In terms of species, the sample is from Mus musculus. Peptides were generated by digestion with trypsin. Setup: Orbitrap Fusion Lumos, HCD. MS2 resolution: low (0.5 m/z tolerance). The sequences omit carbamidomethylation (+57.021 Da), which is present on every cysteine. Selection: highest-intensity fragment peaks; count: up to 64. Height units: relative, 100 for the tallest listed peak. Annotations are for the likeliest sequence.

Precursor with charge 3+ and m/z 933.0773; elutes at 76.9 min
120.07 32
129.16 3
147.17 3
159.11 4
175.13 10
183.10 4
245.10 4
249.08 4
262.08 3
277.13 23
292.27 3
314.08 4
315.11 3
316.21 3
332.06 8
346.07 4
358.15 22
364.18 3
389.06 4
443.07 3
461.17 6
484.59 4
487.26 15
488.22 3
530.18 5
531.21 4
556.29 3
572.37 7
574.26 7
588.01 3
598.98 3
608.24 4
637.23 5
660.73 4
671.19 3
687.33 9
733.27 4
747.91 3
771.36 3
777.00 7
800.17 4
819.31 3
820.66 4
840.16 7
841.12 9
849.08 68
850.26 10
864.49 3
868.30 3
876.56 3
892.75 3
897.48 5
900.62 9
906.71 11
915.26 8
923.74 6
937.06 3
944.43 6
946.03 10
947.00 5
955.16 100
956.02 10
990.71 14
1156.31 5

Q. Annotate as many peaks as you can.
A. 175.13 = y1, 572.37 = y4, 687.33 = y5, 777.00 = y12++, 849.08 = y14++, 906.71 = y15++, 955.16 = y16++, 990.71 = y17++, 358.15 = b3, 487.26 = b4, 574.26 = b5, 946.03 = y16-H2O++, 556.29 = b5-H2O, 183.10 = a2, 120.07 = Imm-F, 488.22 = b4 13C

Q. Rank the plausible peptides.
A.
1. (-17.03)-QVFESDEAPDGSSYQDEQDDLKRR 0.99